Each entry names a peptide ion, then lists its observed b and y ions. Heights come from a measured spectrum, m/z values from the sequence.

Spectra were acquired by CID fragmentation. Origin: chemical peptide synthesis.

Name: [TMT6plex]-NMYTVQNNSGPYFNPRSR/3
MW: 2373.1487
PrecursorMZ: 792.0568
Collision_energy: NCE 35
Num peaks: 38
258.156 53 y4++
262.151 105 y2
315.178 53 y5++
344.213 263 b1
388.712 53 y6++
418.252 53 y3
470.243 53 y7++
475.254 368 b2
515.305 158 y4
518.770 315 y8++
547.281 342 y9++
590.797 315 y10++
629.348 158 y5
638.317 657 b3
647.818 158 y11++
704.839 131 y12++
739.365 999 b4
768.869 184 y13++
776.416 868 y6
818.403 131 y14++
838.433 894 b5
868.927 184 y15++
939.480 79 y7
950.458 710 y16++
966.492 657 b6
1015.979 710 y17++
1036.532 184 y8
1057.010 210 b16++
1080.535 342 b7
1093.554 184 y9
1100.526 605 b17++
1180.586 79 y10
1194.578 158 b8
1281.609 158 b9
1294.629 26 y11
1338.631 158 b10
1745.815 26 b13
1859.858 26 b14

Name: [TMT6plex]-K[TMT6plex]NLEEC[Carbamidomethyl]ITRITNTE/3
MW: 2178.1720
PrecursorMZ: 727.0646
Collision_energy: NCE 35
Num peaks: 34
249.108 114 y2
294.218 136 b1++
351.239 454 b2++
407.781 477 b3++
464.199 23 y4
472.302 863 b4++
474.261 23 y8++
536.824 999 b5++
554.277 23 y9++
577.283 45 y5
587.428 159 b1
616.839 886 b6++
618.798 91 y10++
673.381 886 b7++
683.319 23 y11++
701.471 272 b2
733.384 182 y6
801.956 568 b9++
814.555 114 b3
834.432 522 y7
858.498 318 b10++
909.021 409 b11++
943.598 204 b4
947.516 409 y8
966.043 977 b12++
1016.567 227 b13++
1072.640 114 b5
1107.546 431 y9
1232.671 23 b6
1236.589 363 y10
1345.755 23 b7
1365.631 159 y11
1478.716 68 y12
1592.758 68 y13

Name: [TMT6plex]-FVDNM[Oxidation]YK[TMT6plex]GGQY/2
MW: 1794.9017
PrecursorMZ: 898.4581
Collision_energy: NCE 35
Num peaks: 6
377.239 111 b1
476.307 111 b2
591.334 999 b3
686.870 222 b7++
807.921 444 b10++
1205.582 555 y8

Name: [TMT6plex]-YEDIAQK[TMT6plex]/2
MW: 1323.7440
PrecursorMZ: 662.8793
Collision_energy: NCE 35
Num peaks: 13
376.276 170 y1
393.234 100 b1
466.766 30 y6++
504.334 180 y2
522.276 210 b2
575.371 330 y3
637.303 999 b3
688.456 709 y4
750.387 160 b4
803.482 230 y5
821.424 160 b5
932.525 160 y6
949.483 150 b6

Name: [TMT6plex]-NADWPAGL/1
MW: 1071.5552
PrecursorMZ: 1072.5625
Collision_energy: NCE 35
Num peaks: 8
344.213 40 b1
415.250 60 b2
530.277 999 b3
543.293 40 y5
716.357 769 b4
813.409 50 b5
884.446 170 b6
941.468 130 b7

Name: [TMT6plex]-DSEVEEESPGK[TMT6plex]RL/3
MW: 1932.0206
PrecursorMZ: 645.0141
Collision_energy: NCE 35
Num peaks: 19
345.197 91 b1
400.271 106 y5++
432.229 30 b2
443.787 999 y6++
508.309 318 y7++
561.272 212 b3
572.830 545 y8++
637.351 30 y9++
660.340 151 b4
686.885 182 y10++
751.407 15 y11++
789.383 409 b5
794.923 454 y12++
799.535 76 y5
823.420 61 b11++
886.567 30 y6
918.425 363 b6
1047.468 348 b7
1134.500 61 b8

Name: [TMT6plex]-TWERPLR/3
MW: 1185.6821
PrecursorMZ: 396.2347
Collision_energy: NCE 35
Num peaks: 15
175.119 310 y1
193.132 100 y3++
271.182 689 y4++
288.203 90 y2
331.218 130 b1
335.703 30 y5++
385.256 999 y3
401.724 230 b4++
428.743 80 y6++
450.250 110 b5++
506.793 819 b6++
517.297 789 b2
541.357 30 y4
646.340 350 b3
856.479 10 y6

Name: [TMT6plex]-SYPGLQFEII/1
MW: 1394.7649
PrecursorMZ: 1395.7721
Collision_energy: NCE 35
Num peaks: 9
480.266 120 b2
634.340 70 b4
747.424 180 b5
875.482 350 b6
916.514 340 y8
1022.551 240 b7
1079.577 150 y9
1151.593 929 b8
1264.677 999 b9

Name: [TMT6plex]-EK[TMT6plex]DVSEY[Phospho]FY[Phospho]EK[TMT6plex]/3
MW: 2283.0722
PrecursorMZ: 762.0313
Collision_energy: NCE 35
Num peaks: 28
359.213 90 b1
376.276 270 y1
416.252 999 b3++
448.212 20 y4++
465.787 430 b4++
505.318 100 y2
509.303 190 b5++
569.727 20 y5++
573.824 280 b6++
634.248 30 y6++
677.764 70 y7++
695.339 270 b7++
716.471 50 b2
727.298 10 y8++
748.348 80 y3
768.873 40 b8++
831.498 70 b3
890.388 80 b9++
895.416 170 y4
930.566 70 b4
954.909 80 b10++
963.441 80 y10++
1017.598 70 b5
1138.446 100 y5
1146.641 70 b6
1267.489 20 y6
1354.521 100 y7
1453.589 100 y8

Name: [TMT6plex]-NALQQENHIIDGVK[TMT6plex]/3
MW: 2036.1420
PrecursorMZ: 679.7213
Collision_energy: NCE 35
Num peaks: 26
376.276 280 y1
380.742 10 y5++
415.250 40 b2
475.344 60 y2
505.813 80 y7++
528.334 60 b3
532.366 470 y3
562.835 60 y8++
582.802 999 b8++
627.356 20 y9++
639.344 569 b9++
647.393 370 y4
656.393 140 b4
691.385 10 y10++
695.886 160 b10++
753.399 430 b11++
755.415 40 y11++
760.477 739 y5
781.910 60 b12++
784.451 30 b5
831.444 110 b13++
873.561 190 y6
913.494 90 b6
1010.620 30 y7
1027.537 140 b7
1164.596 30 b8

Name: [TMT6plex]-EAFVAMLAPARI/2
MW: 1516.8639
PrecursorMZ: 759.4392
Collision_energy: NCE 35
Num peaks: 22
288.203 30 y2
359.213 549 b1
386.231 20 y7++
430.250 480 b2
456.293 400 y4
471.284 20 y9++
527.330 480 y5
544.818 20 y10++
577.318 839 b3
640.414 320 y6
676.387 759 b4
693.892 739 b11++
747.424 470 b5
771.455 310 y7
842.492 899 y8
878.464 919 b6
941.560 599 y9
991.548 869 b7
1062.586 999 b8
1088.629 569 y10
1159.666 749 y11
1230.675 40 b10

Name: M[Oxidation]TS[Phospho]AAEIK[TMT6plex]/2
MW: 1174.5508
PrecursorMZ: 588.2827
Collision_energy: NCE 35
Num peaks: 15
249.090 90 b2
345.223 20 y4++
376.276 999 y1
416.089 70 b3
464.241 30 y6++
487.126 90 b4
489.360 559 y2
514.765 40 y7++
558.163 330 b5
618.402 450 y3
687.206 240 b6
689.440 330 y4
760.477 100 y5
800.290 160 b7
927.475 70 y6

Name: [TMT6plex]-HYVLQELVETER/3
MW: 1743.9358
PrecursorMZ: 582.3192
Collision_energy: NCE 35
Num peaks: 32
175.119 20 y1
265.650 10 b2++
304.162 40 y2
315.184 100 b3++
367.229 30 b1
371.726 180 b4++
373.706 20 y6++
405.209 170 y3
435.755 420 b5++
438.227 50 y7++
500.277 819 b6++
502.256 100 y8++
530.292 70 b2
534.252 480 y4
556.819 999 b7++
558.798 190 y9++
606.353 330 b8++
608.333 10 y10++
629.361 350 b3
633.320 599 y5
670.874 200 b9++
689.864 10 y11++
721.398 50 b10++
742.445 200 b4
746.404 270 y6
785.919 30 b11++
870.503 40 b5
875.447 270 y7
999.546 30 b6
1003.505 90 y8
1112.630 10 b7
1116.589 20 y9

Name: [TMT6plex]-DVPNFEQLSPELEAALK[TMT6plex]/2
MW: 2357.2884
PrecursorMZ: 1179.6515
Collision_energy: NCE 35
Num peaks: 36
345.197 150 b1
376.276 220 y1
444.266 300 b2
489.360 180 y2
541.318 40 b3
550.332 10 y8++
560.397 110 y3
631.434 250 y4
655.361 120 b4
760.477 90 y5
778.940 10 y12++
802.430 150 b5
852.474 10 y13++
873.561 150 y6
931.472 370 b6
958.022 150 y15++
1002.603 50 y7
1007.557 80 y16++
1059.531 430 b7
1099.656 999 y8
1172.615 70 b8
1186.688 420 y9
1259.647 509 b9
1299.772 290 y10
1356.700 20 b10
1427.831 230 y11
1485.742 130 b11
1556.873 160 y12
1598.826 90 b12
1703.942 110 y13
1727.869 140 b13
1798.906 60 b14
1817.985 30 y14
1869.943 120 b15
1915.037 679 y15
1983.027 180 b16